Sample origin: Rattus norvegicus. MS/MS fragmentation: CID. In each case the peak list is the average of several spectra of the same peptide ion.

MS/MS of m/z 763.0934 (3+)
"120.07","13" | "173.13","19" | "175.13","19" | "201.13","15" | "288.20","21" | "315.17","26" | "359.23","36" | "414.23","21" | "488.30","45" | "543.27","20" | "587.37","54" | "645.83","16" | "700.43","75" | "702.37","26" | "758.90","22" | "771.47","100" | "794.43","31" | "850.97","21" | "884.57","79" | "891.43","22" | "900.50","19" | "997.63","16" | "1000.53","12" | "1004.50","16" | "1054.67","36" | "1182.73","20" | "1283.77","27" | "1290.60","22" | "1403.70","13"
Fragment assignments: 288.20 -> y2 +LR | 359.23 -> y3 +A | 488.30 -> y4 +E | 587.37 -> y5 +V | 700.43 -> y6 +L | 771.47 -> y7 +A | 884.57 -> y8 +L | 997.63 -> y9 +I | 1054.67 -> y10 +G | 1182.73 -> y12 +GA | 1283.77 -> y13 +T | 315.17 -> b3 +SLN | 414.23 -> b4 +V | 543.27 -> b5 +E | 891.43 -> b8 +SNF | 1004.50 -> b9 +I | 1290.60 -> b13 | 1403.70 -> b14 +I | 173.13 -> a2
Hits:
1. SLNVESNFITGAGILALVEALR | secure
PTMs: none
Formula: C102H171N27O32
Backbone bonds with an ion: 15 of 21
Species: Rattus norvegicus
Residues the ladder does not order: S1-N3, S6-F8, G11-A12, L21-R22